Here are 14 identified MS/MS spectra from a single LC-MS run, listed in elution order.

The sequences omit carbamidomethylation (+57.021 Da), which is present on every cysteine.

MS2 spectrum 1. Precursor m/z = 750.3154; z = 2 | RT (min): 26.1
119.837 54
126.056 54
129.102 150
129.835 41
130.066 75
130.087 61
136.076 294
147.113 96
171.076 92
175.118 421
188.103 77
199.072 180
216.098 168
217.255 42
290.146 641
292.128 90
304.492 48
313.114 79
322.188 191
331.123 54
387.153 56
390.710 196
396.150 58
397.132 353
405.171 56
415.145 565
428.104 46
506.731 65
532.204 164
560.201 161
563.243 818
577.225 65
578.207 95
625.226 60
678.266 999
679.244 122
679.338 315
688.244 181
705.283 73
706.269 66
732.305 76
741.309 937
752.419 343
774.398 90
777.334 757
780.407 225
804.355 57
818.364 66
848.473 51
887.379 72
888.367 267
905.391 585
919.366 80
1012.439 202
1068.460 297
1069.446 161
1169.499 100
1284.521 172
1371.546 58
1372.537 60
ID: QSDTYQVDGTDDR, probability 99%
Identified fragments: 136.076: immonium Y; 175.118: y1; 188.103: a2; 199.072: b2-NH3; 216.098: b2; 290.146: y2; 292.128: int YQ; 313.114: b3-H2O; 331.123: b3; 405.171: y3; 415.145: b4-NH3; 563.243: y5; 577.225: b5-H2O; 578.207: b5-NH3; 678.266: y6; 705.283: b6-H2O; 706.269: b6-NH3; 741.309: precursor-H2O++; 777.334: y7; 804.355: b7-H2O; 887.379: y8-H2O; 888.367: y8-NH3; 905.391: y8; 919.366: b8-H2O; 1068.460: y9; 1169.499: y10; 1284.521: y11; 1371.546: y12

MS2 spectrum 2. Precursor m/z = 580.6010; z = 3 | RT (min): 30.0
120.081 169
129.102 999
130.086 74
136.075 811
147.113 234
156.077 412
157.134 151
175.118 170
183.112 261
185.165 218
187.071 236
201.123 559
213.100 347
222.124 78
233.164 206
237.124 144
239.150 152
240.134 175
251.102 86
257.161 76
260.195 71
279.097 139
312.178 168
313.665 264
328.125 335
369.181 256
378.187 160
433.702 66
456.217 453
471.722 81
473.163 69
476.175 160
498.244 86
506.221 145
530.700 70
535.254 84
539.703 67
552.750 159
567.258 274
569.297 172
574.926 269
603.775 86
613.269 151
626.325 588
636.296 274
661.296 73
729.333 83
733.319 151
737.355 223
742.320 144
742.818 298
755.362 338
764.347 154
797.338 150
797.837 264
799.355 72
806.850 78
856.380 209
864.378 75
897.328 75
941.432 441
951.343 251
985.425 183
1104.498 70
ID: KQYDTYGEEGLKDGH, probability 99%
Identified fragments: 120.081: b2-H2O++; 136.075: immonium Y; 156.077: y1; 187.071: int GE; 213.100: y2; 239.150: b2-H2O; 240.134: b2-NH3; 251.102: int YD-CO; 257.161: b2; 279.097: int YD; 313.665: y6++; 328.125: y3; 369.181: y7-H2O++; 378.187: y7++; 433.702: y8-H2O++; 456.217: y4; 535.254: b4; 552.750: y10++; 569.297: y5; 574.926: precursor-NH3+++; 626.325: y6; 636.296: b5; 733.319: y13-H2O++; 737.355: y7-H2O; 742.320: y13++; 755.362: y7; 764.347: b13++; 797.338: y14-H2O++; 797.837: y14-NH3++; 799.355: b6; 856.380: b7; 941.432: y9; 985.425: b8; 1104.498: y10

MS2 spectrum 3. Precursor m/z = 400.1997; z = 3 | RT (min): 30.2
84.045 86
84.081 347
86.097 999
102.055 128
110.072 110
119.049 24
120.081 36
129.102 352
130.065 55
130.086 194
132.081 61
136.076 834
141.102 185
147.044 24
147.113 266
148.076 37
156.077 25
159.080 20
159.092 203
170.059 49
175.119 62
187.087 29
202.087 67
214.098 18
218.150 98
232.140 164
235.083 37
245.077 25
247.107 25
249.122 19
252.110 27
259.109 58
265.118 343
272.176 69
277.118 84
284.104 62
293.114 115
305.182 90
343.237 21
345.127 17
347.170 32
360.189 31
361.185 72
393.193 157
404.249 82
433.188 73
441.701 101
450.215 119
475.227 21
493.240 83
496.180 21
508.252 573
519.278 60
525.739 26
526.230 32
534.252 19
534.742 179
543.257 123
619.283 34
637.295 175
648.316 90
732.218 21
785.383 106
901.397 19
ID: LWNHEDVSAK, probability 99%
Identified fragments: 84.045: immonium E-H2O; 84.081: immonium K-NH3; 86.097: immonium L/I; 102.055: immonium E; 110.072: immonium H; 129.102: y1-H2O; 130.086: y1-NH3; 147.113: y1; 159.092: immonium W; 218.150: y2; 272.176: a2; 305.182: y3; 393.193: y7++; 404.249: y4; 441.701: y8-NH3++; 450.215: y8++; 496.180: int NHED; 519.278: y5; 534.252: b4-NH3; 534.742: y9-NH3++; 543.257: y9++; 648.316: y6; 785.383: y7

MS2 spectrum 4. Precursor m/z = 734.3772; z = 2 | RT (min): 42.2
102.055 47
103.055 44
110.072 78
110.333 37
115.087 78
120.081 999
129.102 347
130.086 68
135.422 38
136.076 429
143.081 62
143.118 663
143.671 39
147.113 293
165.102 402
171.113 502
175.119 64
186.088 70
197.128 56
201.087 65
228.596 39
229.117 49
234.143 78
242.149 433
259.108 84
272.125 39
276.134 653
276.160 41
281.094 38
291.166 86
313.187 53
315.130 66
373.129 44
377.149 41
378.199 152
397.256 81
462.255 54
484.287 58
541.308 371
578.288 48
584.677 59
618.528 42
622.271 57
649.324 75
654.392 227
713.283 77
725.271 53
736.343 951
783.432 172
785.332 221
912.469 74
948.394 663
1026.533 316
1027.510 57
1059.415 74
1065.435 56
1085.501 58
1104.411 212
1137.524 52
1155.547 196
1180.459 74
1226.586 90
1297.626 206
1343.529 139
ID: AVAAENEEIGSHIK, probability 99%
Identified fragments: 102.055: immonium E; 110.072: immonium H; 129.102: y1-H2O; 130.086: y1-NH3; 143.118: a2; 147.113: y1; 171.113: b2; 242.149: b3; 272.125: int AAE; 313.187: b4; 315.130: int AEN; 397.256: y3; 484.287: y4; 541.308: y5; 578.288: y10++; 649.324: y12++; 654.392: y6; 783.432: y7; 912.469: y8; 1026.533: y9; 1155.547: y10; 1226.586: y11; 1297.626: y12

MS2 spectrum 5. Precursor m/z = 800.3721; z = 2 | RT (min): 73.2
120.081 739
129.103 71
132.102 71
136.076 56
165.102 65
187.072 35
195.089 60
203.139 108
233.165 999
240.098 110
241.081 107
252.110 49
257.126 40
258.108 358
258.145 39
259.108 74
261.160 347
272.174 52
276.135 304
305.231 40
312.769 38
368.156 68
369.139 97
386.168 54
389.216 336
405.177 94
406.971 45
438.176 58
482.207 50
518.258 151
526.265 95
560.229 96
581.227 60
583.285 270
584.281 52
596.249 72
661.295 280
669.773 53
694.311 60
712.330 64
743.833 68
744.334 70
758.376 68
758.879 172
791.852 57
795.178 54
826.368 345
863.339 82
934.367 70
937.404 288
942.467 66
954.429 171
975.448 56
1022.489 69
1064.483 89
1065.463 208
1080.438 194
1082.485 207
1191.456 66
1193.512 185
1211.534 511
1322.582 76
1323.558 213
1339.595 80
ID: LFQEQQNEGHGEAL, probability 99%
Identified fragments: 120.081: immonium F; 132.102: y1; 187.072: int EG; 195.089: int GH; 203.139: y2; 233.165: a2; 240.098: int QE-H2O; 252.110: int GHG; 257.126: int QQ; 258.108: int QE; 261.160: b2; 276.135: int FQ; 368.156: int QEQ-H2O; 386.168: int QEQ; 389.216: b3; 405.177: y8-NH3++; 438.176: int NEGH; 518.258: b4; 526.265: y5; 583.285: y6; 661.295: y12-H2O++; 694.311: y7-H2O; 712.330: y7; 743.833: y13++; 744.334: y13++ iso1; 791.852: precursor-NH3++; 826.368: y8; 937.404: y9-NH3; 954.429: y9; 1064.483: y10-H2O; 1065.463: y10-NH3; 1082.485: y10; 1211.534: b10; 1322.582: y12-NH3; 1339.595: y12

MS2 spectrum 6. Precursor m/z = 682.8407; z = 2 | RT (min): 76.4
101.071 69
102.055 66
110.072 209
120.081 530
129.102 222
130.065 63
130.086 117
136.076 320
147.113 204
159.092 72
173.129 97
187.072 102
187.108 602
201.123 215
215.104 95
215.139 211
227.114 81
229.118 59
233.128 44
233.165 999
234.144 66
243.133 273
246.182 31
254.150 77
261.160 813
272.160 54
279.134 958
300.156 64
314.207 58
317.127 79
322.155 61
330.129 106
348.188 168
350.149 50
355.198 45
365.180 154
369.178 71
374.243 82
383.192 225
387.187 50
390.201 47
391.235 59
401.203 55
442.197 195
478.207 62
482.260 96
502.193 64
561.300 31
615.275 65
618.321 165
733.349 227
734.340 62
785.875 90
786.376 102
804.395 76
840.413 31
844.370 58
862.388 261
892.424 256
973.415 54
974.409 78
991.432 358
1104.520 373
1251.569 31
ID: IFLEEDGNVNSK, probability 99%
Identified fragments: 102.055: immonium E; 120.081: immonium F; 129.102: y1-H2O; 130.086: y1-NH3; 147.113: y1; 215.139: int LE-CO; 233.165: a2; 234.144: y2; 243.133: int LE; 261.160: b2; 348.188: y3; 374.243: b3; 390.201: int FLE; 561.300: y5; 618.321: y6; 733.349: y7; 844.370: y8-H2O; 862.388: y8; 973.415: y9-H2O; 974.409: y9-NH3; 991.432: y9; 1104.520: y10

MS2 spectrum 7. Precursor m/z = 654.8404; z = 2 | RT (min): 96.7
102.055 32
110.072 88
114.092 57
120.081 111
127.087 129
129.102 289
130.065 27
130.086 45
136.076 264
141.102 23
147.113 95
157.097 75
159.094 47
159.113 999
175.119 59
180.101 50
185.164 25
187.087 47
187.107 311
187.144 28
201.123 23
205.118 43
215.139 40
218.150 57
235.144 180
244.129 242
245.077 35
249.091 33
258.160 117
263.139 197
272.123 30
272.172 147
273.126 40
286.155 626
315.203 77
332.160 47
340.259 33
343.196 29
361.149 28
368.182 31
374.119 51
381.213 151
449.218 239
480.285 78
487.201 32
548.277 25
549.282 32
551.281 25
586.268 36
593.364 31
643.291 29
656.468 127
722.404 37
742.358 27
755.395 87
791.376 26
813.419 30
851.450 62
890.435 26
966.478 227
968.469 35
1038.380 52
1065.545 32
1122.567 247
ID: SVGVDEEIVYAK, probability 99%
Identified fragments: 102.055: immonium E; 129.102: y1-H2O; 130.086: y1-NH3; 136.076: immonium Y; 147.113: y1; 157.097: int VG; 159.113: a2; 187.107: b2; 201.123: y2-NH3; 218.150: y2; 235.144: int VY-CO; 244.129: b3; 245.077: int DE; 263.139: int VY; 272.123: int GVD; 315.203: a4; 343.196: b4; 374.119: int DEE; 381.213: y3; 480.285: y4; 487.201: int DEEI; 593.364: y5; 722.404: y6; 851.450: y7; 966.478: y8; 1065.545: y9; 1122.567: y10

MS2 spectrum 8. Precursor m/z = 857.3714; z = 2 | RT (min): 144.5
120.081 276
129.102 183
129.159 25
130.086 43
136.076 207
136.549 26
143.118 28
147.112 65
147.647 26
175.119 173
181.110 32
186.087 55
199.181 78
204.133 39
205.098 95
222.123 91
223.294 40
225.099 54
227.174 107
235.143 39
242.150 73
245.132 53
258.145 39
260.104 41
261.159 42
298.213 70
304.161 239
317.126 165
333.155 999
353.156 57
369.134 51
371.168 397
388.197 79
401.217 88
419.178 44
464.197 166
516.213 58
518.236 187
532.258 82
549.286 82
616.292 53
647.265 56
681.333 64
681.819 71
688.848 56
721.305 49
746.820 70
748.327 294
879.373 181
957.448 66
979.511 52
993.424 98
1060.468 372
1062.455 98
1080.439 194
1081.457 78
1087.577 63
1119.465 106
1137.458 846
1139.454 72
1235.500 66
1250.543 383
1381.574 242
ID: FGQMLGSNMTEFHSQ, probability 99%
Identified fragments: 120.081: immonium F; 186.087: int GQ; 205.098: b2; 225.099: int HS; 245.132: int ML; 258.145: int LGS; 260.104: int QM; 317.126: int GQM; 333.155: b3; 353.156: y3-H2O; 371.168: y3; 464.197: b4; 518.236: y4; 616.292: b6-H2O; 746.820: y13-NH3++; 748.327: y6; 879.373: y7; 1080.439: y9; 1119.465: y10-H2O; 1137.458: y10; 1250.543: y11; 1381.574: y12

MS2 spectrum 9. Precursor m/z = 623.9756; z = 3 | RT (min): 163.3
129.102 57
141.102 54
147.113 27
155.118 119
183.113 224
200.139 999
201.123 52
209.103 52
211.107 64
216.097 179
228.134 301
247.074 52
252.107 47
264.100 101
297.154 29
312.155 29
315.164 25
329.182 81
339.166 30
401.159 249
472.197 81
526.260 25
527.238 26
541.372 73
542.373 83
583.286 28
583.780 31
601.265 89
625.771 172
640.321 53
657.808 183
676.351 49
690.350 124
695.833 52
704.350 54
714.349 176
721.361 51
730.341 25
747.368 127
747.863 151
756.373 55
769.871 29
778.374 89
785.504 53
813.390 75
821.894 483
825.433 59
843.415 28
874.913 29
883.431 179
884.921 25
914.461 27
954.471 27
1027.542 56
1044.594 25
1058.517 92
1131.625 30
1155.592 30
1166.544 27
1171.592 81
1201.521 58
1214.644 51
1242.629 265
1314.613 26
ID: NLSQILSDREEIAHNM, probability 99%
Identified fragments: 183.113: int LS-H2O; 200.139: a2; 201.123: int LS; 209.103: int AH; 211.107: b2-NH3; 216.097: int SQ; 228.134: b2; 247.074: y2-NH3; 252.107: int HN; 264.100: y2; 297.154: b3-H2O; 315.164: b3; 329.182: int LSQ; 401.159: y3; 472.197: y4; 601.265: y10++; 657.808: y11++; 714.349: y12++; 769.871: y13-NH3++; 778.374: y13++; 813.390: y14-NH3++; 821.894: y14++; 1027.542: b9; 1201.521: y10; 1314.613: y11

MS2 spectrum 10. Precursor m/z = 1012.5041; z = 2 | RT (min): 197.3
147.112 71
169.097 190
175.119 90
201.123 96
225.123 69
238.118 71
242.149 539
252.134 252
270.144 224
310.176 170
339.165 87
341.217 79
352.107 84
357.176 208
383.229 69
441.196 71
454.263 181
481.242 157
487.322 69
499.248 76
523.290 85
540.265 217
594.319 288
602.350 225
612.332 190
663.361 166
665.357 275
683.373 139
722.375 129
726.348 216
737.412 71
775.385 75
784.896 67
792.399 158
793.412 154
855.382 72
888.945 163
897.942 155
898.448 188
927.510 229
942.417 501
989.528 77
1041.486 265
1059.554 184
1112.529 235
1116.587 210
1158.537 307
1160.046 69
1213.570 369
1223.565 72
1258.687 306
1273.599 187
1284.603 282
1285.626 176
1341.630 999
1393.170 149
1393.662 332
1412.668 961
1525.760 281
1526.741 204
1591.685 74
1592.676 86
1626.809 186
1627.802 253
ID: AASPATLAGATAVSEWTEYK, probability 99%
Identified fragments: 147.112: y1; 169.097: int PA; 242.149: int LAG; 252.134: int PAT-H2O; 270.144: int PAT; 310.176: y2; 357.176: int SPAT; 383.229: int PATL; 454.263: int PATLA; 481.242: b6-H2O; 499.248: b6; 540.265: y4; 594.319: b7-H2O; 612.332: b7; 665.357: b8-H2O; 683.373: b8; 722.375: b9-H2O; 726.348: y5; 793.412: b10-H2O; 855.382: y6; 888.945: y17-H2O++; 897.942: y17++; 898.448: y17++ iso1; 942.417: y7; 1041.486: y8; 1112.529: y9; 1213.570: y10; 1284.603: y11; 1341.630: y12; 1412.668: y13; 1525.760: y14; 1626.809: y15; 1627.802: y15 iso1

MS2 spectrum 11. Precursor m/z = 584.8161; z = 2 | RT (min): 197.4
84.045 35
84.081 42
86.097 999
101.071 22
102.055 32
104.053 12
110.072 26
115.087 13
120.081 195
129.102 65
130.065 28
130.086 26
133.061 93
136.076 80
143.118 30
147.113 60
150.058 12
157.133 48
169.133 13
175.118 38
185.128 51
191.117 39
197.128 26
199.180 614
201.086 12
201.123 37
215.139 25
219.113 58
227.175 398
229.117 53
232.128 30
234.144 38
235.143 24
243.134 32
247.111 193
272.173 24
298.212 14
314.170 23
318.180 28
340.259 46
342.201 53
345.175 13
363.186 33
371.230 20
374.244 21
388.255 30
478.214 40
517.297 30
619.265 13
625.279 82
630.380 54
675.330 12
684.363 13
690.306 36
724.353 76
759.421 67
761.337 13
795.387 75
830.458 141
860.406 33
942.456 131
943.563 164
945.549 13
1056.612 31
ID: LLFAVFDESK, probability 99%
Identified fragments: 84.045: immonium E-H2O; 84.081: immonium K-NH3; 86.097: immonium L/I; 102.055: immonium E; 120.081: immonium F; 129.102: y1-H2O; 130.086: y1-NH3; 147.113: y1; 191.117: int FA-CO; 199.180: a2; 219.113: int FA; 227.175: b2; 234.144: y2; 318.180: int FAV; 345.175: y3-H2O; 363.186: y3; 374.244: b3; 478.214: y4; 625.279: y5; 724.353: y6; 795.387: y7; 942.456: y8

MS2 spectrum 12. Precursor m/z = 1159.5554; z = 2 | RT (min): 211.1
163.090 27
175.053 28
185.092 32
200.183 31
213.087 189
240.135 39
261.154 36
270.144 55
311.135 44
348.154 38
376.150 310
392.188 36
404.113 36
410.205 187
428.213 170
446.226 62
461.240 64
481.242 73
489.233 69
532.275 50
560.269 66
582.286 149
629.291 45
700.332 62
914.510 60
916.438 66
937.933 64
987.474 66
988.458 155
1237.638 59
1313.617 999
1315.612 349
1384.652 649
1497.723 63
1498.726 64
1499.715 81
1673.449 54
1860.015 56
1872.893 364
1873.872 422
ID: STVGTPDYIAPEVFMQTGYNK, probability 90%
Identified fragments: 185.092: int PD-CO; 213.087: int PD; 261.154: y2; 270.144: b3-H2O; 376.150: int PDY; 428.213: b5-H2O; 446.226: b5; 481.242: y4; 489.233: int PDYI; 560.269: int PDYIA; 582.286: y5; 916.438: b9-H2O; 987.474: y17++; 988.458: y8; 1313.617: y11; 1384.652: y12; 1497.723: y13; 1498.726: y13 iso1; 1872.893: y16

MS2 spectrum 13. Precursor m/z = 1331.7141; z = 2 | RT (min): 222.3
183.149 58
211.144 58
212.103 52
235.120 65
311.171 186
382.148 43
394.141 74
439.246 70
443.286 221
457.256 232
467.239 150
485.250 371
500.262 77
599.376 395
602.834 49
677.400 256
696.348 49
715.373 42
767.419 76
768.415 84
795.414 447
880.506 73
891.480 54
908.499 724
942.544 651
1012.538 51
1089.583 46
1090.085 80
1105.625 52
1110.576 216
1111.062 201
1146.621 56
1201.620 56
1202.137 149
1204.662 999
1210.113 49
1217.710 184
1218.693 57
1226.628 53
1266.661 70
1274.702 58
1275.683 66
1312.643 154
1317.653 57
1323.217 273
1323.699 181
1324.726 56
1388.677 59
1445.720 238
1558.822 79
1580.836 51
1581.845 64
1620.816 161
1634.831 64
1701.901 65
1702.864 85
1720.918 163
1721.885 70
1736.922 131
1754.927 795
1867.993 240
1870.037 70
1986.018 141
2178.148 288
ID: IFSHPNVLPVLGACQSPPAPHPTLI, probability 99%
Identified fragments: 183.149: int LP-CO; 211.144: int LP; 212.103: int PN; 235.120: int HP; 311.171: int PNV; 443.286: y4; 457.256: a4; 467.239: b4-H2O; 485.250: b4; 500.262: int PPAPH; 677.400: y6; 696.348: b6; 767.419: a7; 795.414: b7; 880.506: a8; 891.480: b8-NH3; 908.499: b8; 942.544: y9; 1089.583: y21++; 1090.085: y21++ iso1; 1110.576: b21++; 1201.620: y23++; 1217.710: b11; 1266.661: y24-NH3++; 1274.702: b12; 1317.653: y12; 1323.217: precursor-NH3++; 1388.677: y13; 1445.720: y14; 1558.822: y15; 1702.864: b16-H2O; 1720.918: b16; 1736.922: y17-H2O; 1754.927: y17; 1867.993: y18; 1986.018: b19; 2178.148: y21

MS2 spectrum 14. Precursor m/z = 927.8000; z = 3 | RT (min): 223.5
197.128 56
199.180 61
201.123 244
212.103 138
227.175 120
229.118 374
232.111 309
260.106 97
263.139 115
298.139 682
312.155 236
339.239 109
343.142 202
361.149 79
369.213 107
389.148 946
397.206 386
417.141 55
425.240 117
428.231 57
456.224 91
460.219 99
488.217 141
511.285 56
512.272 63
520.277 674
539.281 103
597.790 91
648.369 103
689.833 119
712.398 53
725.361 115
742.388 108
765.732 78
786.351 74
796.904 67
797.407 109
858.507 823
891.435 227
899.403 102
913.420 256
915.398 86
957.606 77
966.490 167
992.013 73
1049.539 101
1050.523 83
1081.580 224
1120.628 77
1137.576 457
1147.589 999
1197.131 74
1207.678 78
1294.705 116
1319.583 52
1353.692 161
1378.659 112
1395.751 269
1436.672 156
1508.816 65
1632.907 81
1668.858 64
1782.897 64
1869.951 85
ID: VECVPVDLSNCITSSYVPLKPFEK, probability 99%
Identified fragments: 197.128: int VP; 201.123: a2; 229.118: b2; 232.111: int CV-CO; 260.106: int CV; 263.139: int YV; 312.155: int PVD; 339.239: int PLK; 361.149: a3; 389.148: b3; 425.240: int PVDL; 456.224: int CVPV; 460.219: a4; 488.217: b4; 512.272: int PVDLS; 520.277: y4; 648.369: y5; 712.398: int PLKPFE; 858.507: y7; 992.013: y17++; 1049.539: y18++; 1120.628: y9; 1147.589: y20++; 1197.131: y21++; 1207.678: y10; 1294.705: y11; 1395.751: y12; 1508.816: y13; 1668.858: y14; 1782.897: y15; 1869.951: y16

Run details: The sample is from Homo sapiens. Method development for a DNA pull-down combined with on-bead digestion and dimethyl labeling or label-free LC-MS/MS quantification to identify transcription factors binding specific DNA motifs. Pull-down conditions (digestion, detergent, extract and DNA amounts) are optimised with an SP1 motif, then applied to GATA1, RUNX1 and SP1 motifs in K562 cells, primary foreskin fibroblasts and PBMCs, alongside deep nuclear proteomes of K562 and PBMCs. The sample: material: peripheral blood mononuclear cell nuclear extract; treatment: none (nuclear proteome); extract: nuclear extract, FASP digest; method: label-free, SAX fractionation; fraction: SAX pH 6. Method used for fragmentation: HCD.